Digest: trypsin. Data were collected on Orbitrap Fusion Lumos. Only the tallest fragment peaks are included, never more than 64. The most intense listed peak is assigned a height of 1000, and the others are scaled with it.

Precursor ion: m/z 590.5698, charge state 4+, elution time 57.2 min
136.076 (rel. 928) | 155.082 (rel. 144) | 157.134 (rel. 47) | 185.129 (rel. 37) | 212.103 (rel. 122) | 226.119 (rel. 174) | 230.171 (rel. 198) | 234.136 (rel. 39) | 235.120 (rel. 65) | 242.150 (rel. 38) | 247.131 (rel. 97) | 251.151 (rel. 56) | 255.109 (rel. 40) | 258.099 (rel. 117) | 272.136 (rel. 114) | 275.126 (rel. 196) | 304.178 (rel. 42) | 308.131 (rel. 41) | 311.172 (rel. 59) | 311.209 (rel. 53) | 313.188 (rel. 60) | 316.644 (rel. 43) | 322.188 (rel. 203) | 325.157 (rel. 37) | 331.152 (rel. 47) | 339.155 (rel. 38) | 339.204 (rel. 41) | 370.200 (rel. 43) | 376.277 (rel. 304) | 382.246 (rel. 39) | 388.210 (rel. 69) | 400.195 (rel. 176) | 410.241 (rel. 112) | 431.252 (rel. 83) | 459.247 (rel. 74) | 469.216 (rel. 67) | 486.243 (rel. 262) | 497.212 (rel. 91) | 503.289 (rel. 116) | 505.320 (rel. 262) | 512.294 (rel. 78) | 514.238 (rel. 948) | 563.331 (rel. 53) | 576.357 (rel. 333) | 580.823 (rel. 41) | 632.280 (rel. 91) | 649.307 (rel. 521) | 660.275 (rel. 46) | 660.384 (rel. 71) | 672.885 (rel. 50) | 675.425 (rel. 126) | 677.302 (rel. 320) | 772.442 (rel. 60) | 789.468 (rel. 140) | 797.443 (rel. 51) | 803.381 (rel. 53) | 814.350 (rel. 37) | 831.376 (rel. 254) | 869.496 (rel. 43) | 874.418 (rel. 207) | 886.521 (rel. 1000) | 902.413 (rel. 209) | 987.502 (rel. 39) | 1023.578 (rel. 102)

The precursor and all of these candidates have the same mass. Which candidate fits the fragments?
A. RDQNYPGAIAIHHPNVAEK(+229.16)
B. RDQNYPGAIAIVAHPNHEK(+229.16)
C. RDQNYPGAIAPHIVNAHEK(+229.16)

Candidate A. Tally of matched b and y ions: 17 for A, 11 for B and 10 for C.

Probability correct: 0.99
Fragment matches: 376.277 [y1+] | 505.320 [y2+] | 576.357 [y3+] | 675.425 [y4+] | 789.468 [y5+] | 886.521 [y6+] | 1023.578 [y7+] | 512.294 [y7++] | 580.823 [y8++] | 672.885 [y10++] | 272.136 [b2+] | 400.195 [b3+] | 514.238 [b4+] | 677.302 [b5+] | 339.155 [b5++] | 831.376 [b7+] | 902.413 [b8+] | 772.442 [y5-NH3+] | 869.496 [y6-NH3+] | 503.289 [y7-H2O++] | 255.109 [b2-NH3+] | 497.212 [b4-NH3+] | 660.275 [b5-NH3+] | 814.350 [b7-NH3+] | 486.243 [a4+] | 649.307 [a5+] | 803.381 [a7+] | 874.418 [a8+] | 155.082 [internal PG] | 157.134 [internal AI-CO] | 185.129 [internal AI] | 212.103 [internal PN] | 226.119 [internal PGA] | 235.120 [internal HP] | 242.150 [internal GAI] | 247.131 [internal HH-CO] | 251.151 [internal IH] | 275.126 [internal HH] | 311.172 [internal PNV] | 313.188 [internal GAIA] | 322.188 [internal AIH] | 339.204 [internal PGAI] | 388.210 [internal IHH] | 410.241 [internal PGAIA] | 459.247 [internal AIHH] | 136.076 [Y immonium] | 230.171 [tag ion]